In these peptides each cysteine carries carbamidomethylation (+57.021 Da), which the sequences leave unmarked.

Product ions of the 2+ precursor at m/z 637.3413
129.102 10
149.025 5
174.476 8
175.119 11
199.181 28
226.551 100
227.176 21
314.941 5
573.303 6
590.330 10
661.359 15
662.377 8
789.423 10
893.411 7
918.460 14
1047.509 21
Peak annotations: y1 +R = 175.119, y5 = 590.330, y6 +A = 661.359, y7 +Q = 789.423, y8 +E = 918.460, y9 +E = 1047.509, b2 +LL = 227.176, y5-NH3 = 573.303, a2 = 199.181
Ranked matches:
1. LLEEQASSLQR 0.99
Elemental formula: C53H92N16O20 | Calculated mass: 1272.6674 Da | Share of listed intensity explained: 49% | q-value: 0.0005 | Observed mass: 1272.668 Da

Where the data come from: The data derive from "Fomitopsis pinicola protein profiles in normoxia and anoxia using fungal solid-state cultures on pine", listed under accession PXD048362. Sample from Fomitopsis pinicola. Proteolysis was carried out with trypsin. Data were collected on Orbitrap Exploris 480.